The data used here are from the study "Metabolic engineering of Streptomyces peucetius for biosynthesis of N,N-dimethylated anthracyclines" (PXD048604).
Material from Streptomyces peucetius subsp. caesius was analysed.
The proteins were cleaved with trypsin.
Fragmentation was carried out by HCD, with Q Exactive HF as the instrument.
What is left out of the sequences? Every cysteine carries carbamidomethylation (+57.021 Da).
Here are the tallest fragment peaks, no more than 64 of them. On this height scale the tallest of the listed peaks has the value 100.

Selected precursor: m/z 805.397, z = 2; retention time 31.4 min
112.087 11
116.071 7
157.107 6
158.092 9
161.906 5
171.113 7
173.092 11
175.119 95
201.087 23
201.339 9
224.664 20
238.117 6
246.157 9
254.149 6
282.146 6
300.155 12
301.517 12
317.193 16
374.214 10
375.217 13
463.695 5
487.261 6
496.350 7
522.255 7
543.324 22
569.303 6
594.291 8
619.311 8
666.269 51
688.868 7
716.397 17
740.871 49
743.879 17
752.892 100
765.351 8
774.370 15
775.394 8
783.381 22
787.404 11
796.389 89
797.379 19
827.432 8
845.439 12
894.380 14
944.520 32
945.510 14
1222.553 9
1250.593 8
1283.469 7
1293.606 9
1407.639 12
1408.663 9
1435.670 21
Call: EAVATGDVEQATVAAR with a sodium ion in place of a proton (+21.982 Da); the site is not settled (probable)
Observed mass: 1608.779 Da
Annotation:
- y1+, 175.119
- p-H2O++, 796.389
- b7+, 666.269
- y15++, 740.871
- y9+, 944.520
- b2+, 201.087
- b15+, 1435.670
- y7+, 716.397
- y3+, 317.193
- b9+, 894.380
- b3+, 300.155
- y8+, 845.439
- a2+, 173.092
- R-NH3 immonium, 112.087
- b13+, 1293.606
- y1-NH3+, 158.092
- y12-NH3+, 1222.553
- y2+, 246.157
- y8-H2O+, 827.432
- int. AV, 171.113
- b3-H2O+, 282.146
- y1-H2O+, 157.107